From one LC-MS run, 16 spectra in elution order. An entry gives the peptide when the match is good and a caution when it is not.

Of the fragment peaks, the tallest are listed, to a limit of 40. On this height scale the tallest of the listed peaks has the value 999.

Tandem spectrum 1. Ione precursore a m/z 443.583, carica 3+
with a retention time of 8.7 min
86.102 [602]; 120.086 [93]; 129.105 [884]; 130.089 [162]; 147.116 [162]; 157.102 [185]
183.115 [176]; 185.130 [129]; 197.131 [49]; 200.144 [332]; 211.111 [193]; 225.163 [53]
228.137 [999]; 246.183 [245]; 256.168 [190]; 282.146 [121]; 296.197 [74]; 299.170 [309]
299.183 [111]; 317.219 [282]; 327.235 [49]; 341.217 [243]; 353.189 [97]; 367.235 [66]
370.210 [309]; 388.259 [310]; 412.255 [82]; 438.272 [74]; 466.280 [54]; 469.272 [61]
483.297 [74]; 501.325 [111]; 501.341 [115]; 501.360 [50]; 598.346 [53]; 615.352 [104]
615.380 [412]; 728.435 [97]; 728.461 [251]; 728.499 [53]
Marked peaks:
  129.105 y1-H2O
  130.089 y1-NH3
  147.116 y1
  317.219 y3
  341.217 b3
  598.346 y6
Possible peptides:
1. (ac)-KIGVYGASGHIGK: tentative
2. ALNDLLGEGVVTK: speculative
3. K(ac)IGVYGASGHIGK: speculative
Likely interfering peptide: GVLNIAAVK, 2+, precursor 442.78. Ions: y2 246.183, y4 388.259, y5 501.341, y6 615.380, y7 728.461

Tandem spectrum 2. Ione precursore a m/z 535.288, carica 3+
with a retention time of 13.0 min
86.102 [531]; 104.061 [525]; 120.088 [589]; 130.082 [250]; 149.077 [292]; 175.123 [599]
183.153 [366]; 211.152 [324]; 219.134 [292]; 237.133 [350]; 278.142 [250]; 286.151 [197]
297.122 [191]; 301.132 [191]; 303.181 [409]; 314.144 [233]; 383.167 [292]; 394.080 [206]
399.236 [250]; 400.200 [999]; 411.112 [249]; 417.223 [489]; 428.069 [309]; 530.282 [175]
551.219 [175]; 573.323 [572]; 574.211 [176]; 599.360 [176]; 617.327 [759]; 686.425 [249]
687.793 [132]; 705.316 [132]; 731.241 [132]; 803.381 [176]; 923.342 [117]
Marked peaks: none
Possible peptides: unassigned

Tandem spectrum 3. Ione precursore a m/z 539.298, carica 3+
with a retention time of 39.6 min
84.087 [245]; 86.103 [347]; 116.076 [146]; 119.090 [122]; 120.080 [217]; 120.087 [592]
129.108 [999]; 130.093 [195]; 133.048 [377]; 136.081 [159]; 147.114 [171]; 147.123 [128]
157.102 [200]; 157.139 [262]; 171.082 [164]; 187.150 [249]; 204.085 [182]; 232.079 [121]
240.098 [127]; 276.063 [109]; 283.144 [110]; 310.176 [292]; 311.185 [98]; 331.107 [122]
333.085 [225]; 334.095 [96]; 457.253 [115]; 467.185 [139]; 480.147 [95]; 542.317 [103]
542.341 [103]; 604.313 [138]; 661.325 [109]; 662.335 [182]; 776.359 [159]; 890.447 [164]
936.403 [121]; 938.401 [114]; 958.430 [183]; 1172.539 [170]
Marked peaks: none
Possible peptides: unidentified

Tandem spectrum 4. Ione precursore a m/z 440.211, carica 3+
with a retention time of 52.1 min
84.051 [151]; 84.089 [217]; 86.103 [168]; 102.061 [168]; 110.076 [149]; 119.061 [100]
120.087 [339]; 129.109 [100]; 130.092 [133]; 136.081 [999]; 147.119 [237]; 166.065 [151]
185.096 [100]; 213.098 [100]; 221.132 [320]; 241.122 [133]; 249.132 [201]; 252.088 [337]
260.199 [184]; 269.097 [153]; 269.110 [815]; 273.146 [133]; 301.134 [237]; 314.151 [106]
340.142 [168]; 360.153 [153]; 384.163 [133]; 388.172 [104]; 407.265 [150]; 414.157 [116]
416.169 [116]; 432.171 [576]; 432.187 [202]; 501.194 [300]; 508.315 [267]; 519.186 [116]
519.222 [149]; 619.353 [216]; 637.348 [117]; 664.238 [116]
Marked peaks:
  147.119 y1
  260.199 y2
  269.110 b2
  407.265 y3
  414.157 b3-H2O
  432.171 b3
  501.194 b4-H2O
  508.315 y4
  519.186 b4
  619.353 y5-H2O
  637.348 y5
  664.238 b5-H2O
Possible peptides:
1. MHYSYETFLK: firm
Bond coverage: 8 of 9
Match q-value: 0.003
Order not shown by the fragments: M1-H2

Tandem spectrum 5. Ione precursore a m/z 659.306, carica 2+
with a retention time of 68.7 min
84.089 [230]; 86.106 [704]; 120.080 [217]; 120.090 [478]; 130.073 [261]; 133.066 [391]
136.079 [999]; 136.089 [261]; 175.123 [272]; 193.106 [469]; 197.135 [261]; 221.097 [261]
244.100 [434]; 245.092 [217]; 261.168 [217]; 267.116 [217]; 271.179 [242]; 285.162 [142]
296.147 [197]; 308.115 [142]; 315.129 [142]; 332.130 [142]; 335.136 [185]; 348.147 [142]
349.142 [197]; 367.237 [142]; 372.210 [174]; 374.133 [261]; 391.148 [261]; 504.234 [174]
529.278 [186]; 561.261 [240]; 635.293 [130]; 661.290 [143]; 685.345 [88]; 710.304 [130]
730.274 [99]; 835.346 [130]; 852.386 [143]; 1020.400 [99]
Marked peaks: none
Possible peptides: not identified

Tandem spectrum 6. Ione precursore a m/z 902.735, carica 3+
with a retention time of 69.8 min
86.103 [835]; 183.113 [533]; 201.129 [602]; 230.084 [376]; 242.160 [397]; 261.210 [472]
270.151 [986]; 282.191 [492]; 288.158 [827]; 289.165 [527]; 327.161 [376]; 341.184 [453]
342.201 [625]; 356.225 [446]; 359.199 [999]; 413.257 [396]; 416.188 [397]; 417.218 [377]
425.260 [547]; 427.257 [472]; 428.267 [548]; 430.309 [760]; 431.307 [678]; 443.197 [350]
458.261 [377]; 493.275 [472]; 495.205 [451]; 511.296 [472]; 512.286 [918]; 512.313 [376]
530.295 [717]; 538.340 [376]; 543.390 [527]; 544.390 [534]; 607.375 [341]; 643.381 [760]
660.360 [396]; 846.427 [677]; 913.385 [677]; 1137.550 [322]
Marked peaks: none
Possible peptides: no confident match

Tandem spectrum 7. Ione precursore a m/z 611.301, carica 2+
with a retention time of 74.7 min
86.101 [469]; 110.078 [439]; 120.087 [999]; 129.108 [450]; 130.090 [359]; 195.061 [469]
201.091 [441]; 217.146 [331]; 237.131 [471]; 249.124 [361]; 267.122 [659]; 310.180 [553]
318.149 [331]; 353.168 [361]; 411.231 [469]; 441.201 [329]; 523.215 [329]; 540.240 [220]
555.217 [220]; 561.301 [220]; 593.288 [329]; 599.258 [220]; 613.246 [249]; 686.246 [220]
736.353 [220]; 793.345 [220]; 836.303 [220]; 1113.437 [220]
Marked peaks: none
Possible peptides: no reliable match

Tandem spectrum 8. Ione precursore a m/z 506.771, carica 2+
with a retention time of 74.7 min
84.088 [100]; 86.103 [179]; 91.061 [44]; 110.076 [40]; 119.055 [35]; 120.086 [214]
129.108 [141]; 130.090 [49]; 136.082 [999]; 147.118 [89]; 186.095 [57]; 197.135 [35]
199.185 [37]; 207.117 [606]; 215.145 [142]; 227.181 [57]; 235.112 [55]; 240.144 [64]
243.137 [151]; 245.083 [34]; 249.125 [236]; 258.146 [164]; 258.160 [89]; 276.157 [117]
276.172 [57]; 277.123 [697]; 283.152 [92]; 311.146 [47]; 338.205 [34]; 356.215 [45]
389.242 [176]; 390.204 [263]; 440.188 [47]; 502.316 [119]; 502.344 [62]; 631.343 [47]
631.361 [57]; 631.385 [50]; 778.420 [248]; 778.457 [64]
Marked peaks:
  130.090 y1-NH3
  147.118 y1
  207.117 a2
  235.112 b2
  258.146 y2-H2O
  276.157 y2
  338.205 int. EIL-H2O
  356.215 int. EIL
  389.242 y3
  390.204 int. FEI
  440.188 int. YFE
  502.316 y4
  631.361 y5
  778.420 y6
Possible peptides:
1. AYFEILEK: good
Bond coverage: 6 of 7
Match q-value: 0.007
Protein: Glycine--tRNA ligase beta subunit (glyS, A0A7Z6YCL1)
Order not shown by the fragments: A1-Y2

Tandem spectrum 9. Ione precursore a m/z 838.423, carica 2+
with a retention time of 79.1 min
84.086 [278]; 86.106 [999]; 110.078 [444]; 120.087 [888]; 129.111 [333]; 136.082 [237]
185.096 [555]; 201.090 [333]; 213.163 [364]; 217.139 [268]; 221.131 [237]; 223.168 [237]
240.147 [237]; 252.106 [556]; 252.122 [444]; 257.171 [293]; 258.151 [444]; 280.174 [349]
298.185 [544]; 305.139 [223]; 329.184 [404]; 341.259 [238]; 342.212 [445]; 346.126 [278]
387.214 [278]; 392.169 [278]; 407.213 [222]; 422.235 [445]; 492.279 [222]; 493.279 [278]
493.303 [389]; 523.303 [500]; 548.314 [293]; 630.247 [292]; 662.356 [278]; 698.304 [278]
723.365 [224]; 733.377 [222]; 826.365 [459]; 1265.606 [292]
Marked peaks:
  185.096 b2
  258.151 y2-NH3
  280.174 b3-H2O
  298.185 b3
  422.235 y3
  523.303 y4
  548.314 b5
  662.356 b6
  733.377 b7
  1265.606 y10
Possible peptides:
1. SPLIHNAC(cam)FLTFQK: firm
Bond coverage: 8 of 13
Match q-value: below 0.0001
Order not shown by the fragments: S1-P2, C8-L10, F12-K14

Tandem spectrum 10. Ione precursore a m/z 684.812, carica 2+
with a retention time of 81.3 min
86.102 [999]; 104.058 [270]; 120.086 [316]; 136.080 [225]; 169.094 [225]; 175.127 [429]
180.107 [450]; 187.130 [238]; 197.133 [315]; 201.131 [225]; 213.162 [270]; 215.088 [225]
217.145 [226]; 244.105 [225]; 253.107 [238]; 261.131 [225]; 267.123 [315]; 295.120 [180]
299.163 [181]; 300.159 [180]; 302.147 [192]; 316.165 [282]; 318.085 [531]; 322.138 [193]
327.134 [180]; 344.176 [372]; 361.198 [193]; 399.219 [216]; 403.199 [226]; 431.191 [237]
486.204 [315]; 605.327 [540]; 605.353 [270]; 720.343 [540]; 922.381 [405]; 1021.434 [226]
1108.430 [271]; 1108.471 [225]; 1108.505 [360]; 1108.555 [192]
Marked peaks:
  261.131 b2
  344.176 y2-NH3
  361.198 y2
  605.327 y4
  720.343 y5
  922.381 y7
  1108.505 y9
Possible peptides:
1. IM(ox)SVSDDLMWR: tentative
2. LM(ox)SVSDDLMWR: tentative
These differ only by I and L, which have the same mass.

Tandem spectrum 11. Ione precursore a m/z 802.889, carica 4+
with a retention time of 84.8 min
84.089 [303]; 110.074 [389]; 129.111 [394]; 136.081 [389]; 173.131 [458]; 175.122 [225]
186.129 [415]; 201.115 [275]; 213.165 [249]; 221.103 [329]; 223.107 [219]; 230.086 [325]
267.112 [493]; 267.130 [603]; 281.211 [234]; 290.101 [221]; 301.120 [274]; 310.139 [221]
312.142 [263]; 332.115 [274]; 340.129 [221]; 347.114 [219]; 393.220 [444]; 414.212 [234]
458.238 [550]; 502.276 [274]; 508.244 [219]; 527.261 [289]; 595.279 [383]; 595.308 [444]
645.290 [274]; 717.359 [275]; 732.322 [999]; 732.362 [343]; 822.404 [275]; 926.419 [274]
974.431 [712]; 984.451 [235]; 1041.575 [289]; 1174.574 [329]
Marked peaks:
  129.111 R immonium
  175.122 y1
  186.129 b2
  290.101 int. SDS
  347.114 int. GSDS
  393.220 y3
  414.212 y7-H2O++
  508.244 y4
  595.279 y5
  645.290 y11++
  717.359 y13++
  732.362 y6
  974.431 y8
  1174.574 y10
Possible peptides:
1. GKLPAHTLSQSYSLEYGSDSIEIHSDAFR: good
Bond coverage: 10 of 28
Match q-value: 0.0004
Protein: Adenine phosphoribosyltransferase (apt, O25296)
Order not shown by the fragments: G1-K2, L3-Y16, G17-S18, S20-I21, E22-I23, A27-F28

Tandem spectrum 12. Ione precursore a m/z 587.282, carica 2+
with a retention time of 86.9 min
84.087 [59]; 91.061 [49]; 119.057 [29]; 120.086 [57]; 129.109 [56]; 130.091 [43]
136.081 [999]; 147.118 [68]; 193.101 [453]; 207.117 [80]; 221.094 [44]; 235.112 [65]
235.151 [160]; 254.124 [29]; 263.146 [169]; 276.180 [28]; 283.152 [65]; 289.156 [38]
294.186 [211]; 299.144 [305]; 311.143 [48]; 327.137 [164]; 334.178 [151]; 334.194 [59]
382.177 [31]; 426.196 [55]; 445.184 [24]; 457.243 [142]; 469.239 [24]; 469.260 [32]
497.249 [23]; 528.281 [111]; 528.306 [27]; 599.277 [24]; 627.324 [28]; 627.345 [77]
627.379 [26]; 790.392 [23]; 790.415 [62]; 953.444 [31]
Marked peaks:
  130.091 y1-NH3
  147.118 y1
  193.101 a2
  221.094 b2
  294.186 y2
  334.178 int. YVA
  382.177 int. AYF
  426.196 int. YYV
  457.243 y3
  528.281 y4
  627.345 y5
  790.415 y6
  953.444 y7
Possible peptides:
1. GYYYVAYFK: firm
Bond coverage: 7 of 8
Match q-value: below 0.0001
Protein: Small ribosomal subunit protein bS6 (rpsF, P56013)
Order not shown by the fragments: G1-Y2

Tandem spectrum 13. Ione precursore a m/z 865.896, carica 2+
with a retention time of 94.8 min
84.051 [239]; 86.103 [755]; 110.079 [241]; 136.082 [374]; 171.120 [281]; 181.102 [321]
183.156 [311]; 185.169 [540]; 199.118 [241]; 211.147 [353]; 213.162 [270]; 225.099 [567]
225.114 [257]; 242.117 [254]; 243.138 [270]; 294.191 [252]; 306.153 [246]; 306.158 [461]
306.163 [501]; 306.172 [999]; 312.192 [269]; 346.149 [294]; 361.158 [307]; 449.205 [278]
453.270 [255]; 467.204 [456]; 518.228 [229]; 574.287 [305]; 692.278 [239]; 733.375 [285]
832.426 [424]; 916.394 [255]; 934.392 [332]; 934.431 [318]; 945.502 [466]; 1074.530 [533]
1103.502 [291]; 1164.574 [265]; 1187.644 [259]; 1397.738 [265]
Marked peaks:
  185.169 a2
  213.162 b2
  916.394 y8
Possible peptides:
1. IVATSLDDSFGESFDK: tentative

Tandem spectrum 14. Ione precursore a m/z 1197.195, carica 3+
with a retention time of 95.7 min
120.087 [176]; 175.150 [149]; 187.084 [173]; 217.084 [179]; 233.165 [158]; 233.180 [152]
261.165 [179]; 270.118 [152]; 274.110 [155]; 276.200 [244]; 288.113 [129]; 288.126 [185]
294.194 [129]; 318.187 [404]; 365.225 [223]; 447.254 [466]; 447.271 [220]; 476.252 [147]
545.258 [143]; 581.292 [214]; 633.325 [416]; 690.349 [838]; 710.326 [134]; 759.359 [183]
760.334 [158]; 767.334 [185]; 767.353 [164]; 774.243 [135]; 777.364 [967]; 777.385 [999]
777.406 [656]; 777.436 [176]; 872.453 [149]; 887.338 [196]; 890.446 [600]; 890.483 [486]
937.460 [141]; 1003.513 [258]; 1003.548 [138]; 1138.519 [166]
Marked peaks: none
Possible peptides: not identified

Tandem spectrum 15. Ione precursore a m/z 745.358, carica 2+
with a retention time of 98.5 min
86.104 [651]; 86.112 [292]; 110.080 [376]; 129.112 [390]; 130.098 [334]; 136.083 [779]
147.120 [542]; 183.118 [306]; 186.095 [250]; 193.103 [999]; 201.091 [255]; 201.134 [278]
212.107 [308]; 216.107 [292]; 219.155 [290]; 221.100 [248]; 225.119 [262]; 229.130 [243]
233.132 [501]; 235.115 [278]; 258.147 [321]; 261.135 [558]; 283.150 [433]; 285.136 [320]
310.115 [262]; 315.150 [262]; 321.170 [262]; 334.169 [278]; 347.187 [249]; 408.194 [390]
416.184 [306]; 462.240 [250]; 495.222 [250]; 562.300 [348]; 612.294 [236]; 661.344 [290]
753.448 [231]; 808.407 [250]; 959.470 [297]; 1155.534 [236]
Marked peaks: none
Possible peptides: no confident match

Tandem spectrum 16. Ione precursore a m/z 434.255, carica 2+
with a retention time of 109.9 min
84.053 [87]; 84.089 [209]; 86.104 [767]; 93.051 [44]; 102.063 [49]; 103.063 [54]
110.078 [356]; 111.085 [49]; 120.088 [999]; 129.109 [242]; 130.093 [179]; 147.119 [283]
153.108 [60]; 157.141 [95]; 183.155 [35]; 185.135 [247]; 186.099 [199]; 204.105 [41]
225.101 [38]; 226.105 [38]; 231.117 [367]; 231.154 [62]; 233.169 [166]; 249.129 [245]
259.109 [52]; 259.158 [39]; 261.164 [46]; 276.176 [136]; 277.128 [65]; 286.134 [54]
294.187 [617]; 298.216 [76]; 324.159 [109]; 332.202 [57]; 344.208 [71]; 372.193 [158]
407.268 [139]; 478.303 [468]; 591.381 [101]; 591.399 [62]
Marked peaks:
  147.119 y1
  249.129 a2
  259.109 b2-H2O
  276.176 y2-H2O
  277.128 b2
  294.187 y2
  298.216 int. IAL
  332.202 int. FIA
  372.193 b3-H2O
  407.268 y3
  478.303 y4
  591.381 y5
Possible peptides:
1. EFIALFK: good
2. EFLALFK: speculative
These differ only by I and L, which have the same mass.
Bond coverage: 5 of 6
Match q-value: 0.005
Protein: Endonuclease MutS2 (mutS2, O25338)
Order not shown by the fragments: E1-F2

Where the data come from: The sample: organism: Helicobacter pylori. Enzyme: trypsin.